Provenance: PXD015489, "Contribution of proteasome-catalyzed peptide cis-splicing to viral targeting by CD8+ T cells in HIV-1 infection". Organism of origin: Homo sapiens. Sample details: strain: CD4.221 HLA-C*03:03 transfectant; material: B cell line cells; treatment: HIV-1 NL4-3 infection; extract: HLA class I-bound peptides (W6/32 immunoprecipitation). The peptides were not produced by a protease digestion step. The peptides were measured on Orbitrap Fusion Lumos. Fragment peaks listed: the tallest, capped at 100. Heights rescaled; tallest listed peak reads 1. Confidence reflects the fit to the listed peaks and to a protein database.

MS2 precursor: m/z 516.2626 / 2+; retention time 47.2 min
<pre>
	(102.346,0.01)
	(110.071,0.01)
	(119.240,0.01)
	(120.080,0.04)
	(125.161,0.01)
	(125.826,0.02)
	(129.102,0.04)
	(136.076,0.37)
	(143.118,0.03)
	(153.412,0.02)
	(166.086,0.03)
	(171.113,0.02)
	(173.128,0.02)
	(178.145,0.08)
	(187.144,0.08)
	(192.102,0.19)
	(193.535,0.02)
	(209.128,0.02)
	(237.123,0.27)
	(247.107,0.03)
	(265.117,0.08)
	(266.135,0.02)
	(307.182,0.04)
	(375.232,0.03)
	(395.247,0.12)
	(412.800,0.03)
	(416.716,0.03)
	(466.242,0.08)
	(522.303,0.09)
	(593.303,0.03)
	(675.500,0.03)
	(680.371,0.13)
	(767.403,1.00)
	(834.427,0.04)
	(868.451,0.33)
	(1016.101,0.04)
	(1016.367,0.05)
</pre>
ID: YTSGTFRTV (99%)
Formula: C46H70N12O15
Theoretical neutral mass: 1030.5084 Da
Share of listed intensity explained: 67%
Source protein: DNA replication licensing factor MCM3 (MCM3, P25205)
Taxon: Homo sapiens
Measured neutral mass: 1030.511 Da
Order not fixed by the main ion series: G4-T5, R7-V9
What each peak is: {"120.080": "immonium F", "136.076": "immonium Y", "237.123": "a2", "247.107": "b2-H2O", "265.117": "b2", "375.232": "y3", "522.303": "y4", "680.371": "y6", "767.403": "y7", "868.451": "y8"}